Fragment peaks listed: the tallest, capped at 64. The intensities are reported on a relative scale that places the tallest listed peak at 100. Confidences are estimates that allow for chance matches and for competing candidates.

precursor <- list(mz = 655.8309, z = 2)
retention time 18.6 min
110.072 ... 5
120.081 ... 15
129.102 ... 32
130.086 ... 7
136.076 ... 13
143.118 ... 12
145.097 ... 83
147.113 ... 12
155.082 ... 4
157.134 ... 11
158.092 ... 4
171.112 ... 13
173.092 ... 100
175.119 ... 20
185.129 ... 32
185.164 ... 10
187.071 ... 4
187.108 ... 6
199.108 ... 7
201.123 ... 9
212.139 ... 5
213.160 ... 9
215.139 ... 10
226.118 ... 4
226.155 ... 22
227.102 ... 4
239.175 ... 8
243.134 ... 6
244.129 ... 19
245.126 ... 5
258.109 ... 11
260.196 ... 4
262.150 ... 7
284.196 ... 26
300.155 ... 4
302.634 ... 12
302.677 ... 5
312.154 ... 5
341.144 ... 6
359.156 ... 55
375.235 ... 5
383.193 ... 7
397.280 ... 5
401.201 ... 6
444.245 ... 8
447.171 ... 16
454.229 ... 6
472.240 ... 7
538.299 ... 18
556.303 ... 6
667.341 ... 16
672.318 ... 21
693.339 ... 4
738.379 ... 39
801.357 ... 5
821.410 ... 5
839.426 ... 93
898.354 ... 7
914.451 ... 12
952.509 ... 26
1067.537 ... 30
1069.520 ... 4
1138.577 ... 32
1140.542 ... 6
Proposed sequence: TAADITAEYLSR
Confidence: confident, 99%
Mods: none
Elemental formula: C56H91N15O21
Precursor mass error: -3.2 ppm
Share of listed intensity explained: 64%
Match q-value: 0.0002
Source protein: Glutamyl-tRNA(Gln) amidotransferase subunit A, chloroplastic/mitochondrial (LOC100823644, I1J2G9)
Observed mass: 1309.647 Da
Residues whose order the peaks leave open: T1-A2
Ion assignments:
110.072 ... 5 = none
120.081 ... 15 = none
129.102 ... 32 = none
130.086 ... 7 = none
136.076 ... 13 = immonium Y
143.118 ... 12 = none
145.097 ... 83 = a2
147.113 ... 12 = none
155.082 ... 4 = b2-18
157.134 ... 11 = none
158.092 ... 4 = y1-17
171.112 ... 13 = none
173.092 ... 100 = b2
175.119 ... 20 = y1
185.129 ... 32 = none
185.164 ... 10 = none
187.071 ... 4 = internal-AD
187.108 ... 6 = none
199.108 ... 7 = none
201.123 ... 9 = internal-LS
212.139 ... 5 = none
213.160 ... 9 = none
215.139 ... 10 = internal-IT
226.118 ... 4 = b3-18
226.155 ... 22 = none
227.102 ... 4 = none
239.175 ... 8 = none
243.134 ... 6 = none
244.129 ... 19 = b3
245.126 ... 5 = y2-17
258.109 ... 11 = internal-AAD
260.196 ... 4 = none
262.150 ... 7 = y2
284.196 ... 26 = none
300.155 ... 4 = internal-ADI
302.634 ... 12 = none
302.677 ... 5 = none
312.154 ... 5 = none
341.144 ... 6 = b4-18
359.156 ... 55 = b4
375.235 ... 5 = y3
383.193 ... 7 = none
397.280 ... 5 = none
401.201 ... 6 = internal-ADIT
444.245 ... 8 = a5
447.171 ... 16 = none
454.229 ... 6 = b5-18
472.240 ... 7 = b5
538.299 ... 18 = y4
556.303 ... 6 = none
667.341 ... 16 = y5
672.318 ... 21 = none
693.339 ... 4 = none
738.379 ... 39 = y6
801.357 ... 5 = none
821.410 ... 5 = y7-18
839.426 ... 93 = y7
898.354 ... 7 = none
914.451 ... 12 = none
952.509 ... 26 = y8
1067.537 ... 30 = y9
1069.520 ... 4 = none
1138.577 ... 32 = y10
1140.542 ... 6 = none
Probably co-isolated: IAVILEPKPDES/2 at m/z 655.87, with b2 185.129, b3 284.196, b4 397.280, y4 447.171, y6 672.318, y7 801.357, y8 914.451

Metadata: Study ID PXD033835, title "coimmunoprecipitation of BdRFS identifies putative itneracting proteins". Derived from Brachypodium distachyon. Experimental condition: material: leaf; health: healthy; extract: co-immunoprecipitation eluate, in-gel trypsin digest. The digest was prepared with trypsin. Instrument: Q Exactive HF (fragmentation by HCD).